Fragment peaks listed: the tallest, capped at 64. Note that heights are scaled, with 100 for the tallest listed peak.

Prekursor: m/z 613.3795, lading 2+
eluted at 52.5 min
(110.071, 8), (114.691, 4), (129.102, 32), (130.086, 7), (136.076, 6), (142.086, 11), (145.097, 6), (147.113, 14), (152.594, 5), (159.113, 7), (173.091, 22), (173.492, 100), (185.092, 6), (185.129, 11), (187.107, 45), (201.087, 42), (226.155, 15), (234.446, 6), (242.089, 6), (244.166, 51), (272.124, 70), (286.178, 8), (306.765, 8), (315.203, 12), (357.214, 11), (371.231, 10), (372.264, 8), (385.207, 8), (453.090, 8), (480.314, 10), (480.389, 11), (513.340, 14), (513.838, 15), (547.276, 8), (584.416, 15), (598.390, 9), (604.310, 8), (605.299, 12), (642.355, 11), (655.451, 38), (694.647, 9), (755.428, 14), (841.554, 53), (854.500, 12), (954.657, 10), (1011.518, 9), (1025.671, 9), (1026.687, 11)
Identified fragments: b3 272.12, y7 841.55, y2 244.17, b2 201.09, y6 655.45, y1-H2O 129.10, a2 173.09, y9++ isotope 513.84, y2-H2O 226.16, y5 584.42, y9++ 513.34, y1 147.11, b7 755.43, b8 854.50, a4 357.21, b6 642.36, int AI 185.13, int AIK[Carboxymethyl] 371.23, y9 1025.67, y3 372.26, b4 385.21, y1-NH3 130.09
Potential peptides:
1) AEAIK[Carboxymethyl]ALVKPK | likely, 75%
2) other | long shot, 25%

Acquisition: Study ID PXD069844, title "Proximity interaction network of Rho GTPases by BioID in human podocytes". In terms of species, the sample is from Homo sapiens. Enzyme: trypsin. Acquisition was done on Orbitrap Fusion.